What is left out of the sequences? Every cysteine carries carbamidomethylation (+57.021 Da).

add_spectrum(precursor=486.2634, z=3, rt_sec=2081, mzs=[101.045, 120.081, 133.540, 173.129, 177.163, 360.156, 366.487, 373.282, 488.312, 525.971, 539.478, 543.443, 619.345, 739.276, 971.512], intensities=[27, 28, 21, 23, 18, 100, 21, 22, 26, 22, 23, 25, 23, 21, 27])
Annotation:
  373.282 y3 +ILK
  488.312 y4 +D
  619.345 y5 +M
  360.156 b3-H2O
  120.081 F immonium
Suggested sequence: FETFISIMDILK
Estimated confidence: 0.90
Calculated monoisotopic mass: 1455.7683 Da
Precursor mass error: +0.0 ppm
Protein's organism: Helicobacter pylori
Observed mass: 1455.768 Da

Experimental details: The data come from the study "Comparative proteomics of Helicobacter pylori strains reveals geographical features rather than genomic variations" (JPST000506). The sample: organism: Helicobacter pylori. Proteins were subjected to digestion with trypsin.